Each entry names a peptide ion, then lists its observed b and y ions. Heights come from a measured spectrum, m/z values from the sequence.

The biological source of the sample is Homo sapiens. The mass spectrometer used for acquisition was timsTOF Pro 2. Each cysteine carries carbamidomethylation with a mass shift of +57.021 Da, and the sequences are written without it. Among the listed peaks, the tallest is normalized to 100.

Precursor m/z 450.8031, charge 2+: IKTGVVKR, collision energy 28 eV
242.19(10) b2 | 303.21(29) y2 |
343.23(11) b3 | 402.28(3) y3 |
499.32(7) b5 | 501.35(11) y4 |
558.37(46) y5 | 598.39(3) b6 |
659.42(100) y6 | 726.49(5) b7 |
787.51(10) y7

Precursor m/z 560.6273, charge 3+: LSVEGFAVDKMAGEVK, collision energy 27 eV
246.18(91) y2 | 375.22(58) y3 |
432.25(25) y4 | 488.76(34) y9++ |
503.28(51) y5 | 524.28(100) y10++ |
597.81(77) y11++ | 626.32(35) y12++ |
634.32(66) y6 | 690.85(27) y13++ |
704.36(30) b7 | 740.38(13) y14++ |
762.42(42) y7 | 783.90(66) y15++ |
877.44(14) y8 | 976.51(37) y9 |
1047.55(39) y10 | 1248.63(25) b12 |
1251.64(85) y12 | 1380.68(33) y13

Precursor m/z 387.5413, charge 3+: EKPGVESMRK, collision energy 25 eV
325.67(49) y5++ | 355.20(75) b3 |
434.25(63) y3 | 452.24(22) y8++ |
511.29(23) b5 | 521.29(62) y4 |
650.33(81) y5 | 749.40(100) y6 |
806.42(89) y7 | 903.47(11) y8

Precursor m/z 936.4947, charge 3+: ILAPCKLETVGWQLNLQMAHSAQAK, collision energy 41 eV
227.18(100) b2 | 298.21(20) b3 |
395.27(47) b4 | 417.25(22) y4 |
504.28(41) y5 | 542.78(39) y10++ |
555.30(31) b5 | 599.80(43) y11++ |
641.34(56) y6 | 656.35(50) y12++ |
683.39(36) b6 | 712.37(44) y7 |
748.90(41) b13++ | 796.47(40) b7 |
805.44(41) b14++ | 813.41(12) y14++ |
843.41(39) y8 | 862.46(27) b15++ |
919.01(11) b16++ | 925.52(33) b8 |
941.98(67) y17++ | 971.47(67) y9 |
1006.50(58) y18++ | 1026.57(27) b9 |
1048.56(11) b18++ | 1063.05(25) y19++ |
1084.56(24) y10 | 1125.63(11) b10 |
1127.09(37) y20++ | 1152.60(38) b20++ |
1182.66(21) b11 | 1196.12(32) b21++ |
1198.60(20) y11 | 1207.11(47) y21++ |
1231.64(30) b22++ | 1255.64(45) y22++ |
1291.15(21) y23++ | 1311.68(27) y12 |
1331.19(10) b24++ | 1368.73(10) b12 |
1496.79(31) b13

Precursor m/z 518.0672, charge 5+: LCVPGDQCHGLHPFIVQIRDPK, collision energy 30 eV
244.17(60) y2 | 274.12(100) b2 |
373.19(31) b3 | 515.29(46) y4 |
606.86(85) y10++ | 756.44(33) y6 |
828.97(46) y14++ | 855.50(77) y7 |
968.59(28) y8 | 1212.71(14) y10

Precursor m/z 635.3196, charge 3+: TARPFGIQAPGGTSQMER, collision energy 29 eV
315.67(71) b6++ | 329.19(29) b3 |
436.24(92) b8++ | 471.76(65) b9++ |
481.72(81) y9++ | 517.24(100) y10++ |
563.26(35) y4 | 573.31(46) b5 |
581.27(70) y11++ | 630.34(60) b6 |
650.29(32) y5 | 743.42(58) b7 |
751.34(31) y6 | 808.36(36) y7 |
865.38(14) y8 | 871.48(55) b8 |
942.52(36) b9 | 962.44(27) y9 |
1033.47(34) y10

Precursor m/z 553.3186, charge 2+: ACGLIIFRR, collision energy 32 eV
289.10(100) b3 | 331.22(81) y2 |
402.18(25) b4 | 478.29(56) y3 |
515.26(26) b5 | 591.37(56) y4 |
628.35(64) b6 | 704.46(14) y5 |
775.42(36) b7 | 817.54(12) y6 |
874.56(30) y7 | 931.52(31) b8

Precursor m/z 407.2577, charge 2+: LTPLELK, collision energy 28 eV
260.20(44) y2 | 389.24(24) y3 |
425.28(21) b4 | 502.32(53) y4 |
554.32(50) b5 | 599.38(100) y5 |
700.42(75) y6

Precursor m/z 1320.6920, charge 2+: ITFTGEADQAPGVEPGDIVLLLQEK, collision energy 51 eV
463.26(100) b4 | 649.32(30) b6 |
743.47(67) y6 | 1034.48(30) b10 |
1224.72(33) y11 | 1416.66(30) b14 |
1606.91(36) y15

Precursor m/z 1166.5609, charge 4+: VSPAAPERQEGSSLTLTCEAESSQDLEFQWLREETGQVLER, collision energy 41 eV
355.20(57) b4 | 417.25(64) y3 |
426.23(100) b5 | 608.82(21) y10++ |
705.35(48) b14++ | 812.42(98) b16++ |
822.43(62) y13++ | 862.94(43) b17++ |
1007.48(41) b19++ | 1043.00(39) b20++ |
1107.52(45) b21++ | 1138.57(86) y18++ |
1151.04(77) b22++ | 1182.08(20) y19++ |
1225.60(20) y20++ | 1290.12(50) y21++ |
1325.64(25) y22++ | 1390.16(68) y23++ |
1437.16(18) b27++ | 1470.18(20) y24++ |
1520.70(54) y25++

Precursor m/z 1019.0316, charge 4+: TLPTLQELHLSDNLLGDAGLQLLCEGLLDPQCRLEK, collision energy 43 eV
215.14(82) b2 | 312.19(88) b3 |
389.24(20) y3 | 465.74(98) y7++ |
523.26(56) y8++ | 654.38(21) b6 |
731.88(36) b13++ | 788.42(80) b14++ |
809.39(61) y13++ | 833.43(15) y6 |
865.93(98) y14++ | 922.47(53) y15++ |
930.48(32) y7 | 930.99(59) b17++ |
966.51(39) b18++ | 986.50(35) y16++ |
1043.05(83) y17++ | 1045.51(17) y8 |
1051.56(18) b20++ | 1071.56(74) y18++ |
1107.07(33) y19++ | 1164.59(45) y20++ |
1193.10(100) y21++ | 1233.68(59) b11 |
1249.64(58) y22++ | 1420.72(41) y25++ |
1464.23(76) y26++ | 1575.84(18) b14 |
1617.77(97) y13

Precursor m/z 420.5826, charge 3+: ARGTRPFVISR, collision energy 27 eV
262.15(73) y2 | 271.66(15) b5++ |
375.24(56) y3 | 386.21(41) b4 |
393.72(100) b7++ | 437.77(20) y7++ |
443.26(46) b8++ | 474.30(69) y4 |
499.80(38) b9++ | 516.80(37) y9++ |
542.32(24) b5 | 621.37(49) y5 |
718.42(9) y6

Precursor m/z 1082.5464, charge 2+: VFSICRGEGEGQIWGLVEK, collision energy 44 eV
276.16(100) y2 | 488.31(11) y4 |
545.33(24) y5 | 731.41(29) y6 |
763.39(28) b6 | 1029.57(33) y9 |
1401.70(46) y13 | 1433.68(46) b13

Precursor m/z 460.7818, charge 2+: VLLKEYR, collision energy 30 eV
338.18(74) y2 | 467.22(100) y3 |
595.32(93) y4 | 708.40(29) y5 |
821.49(27) y6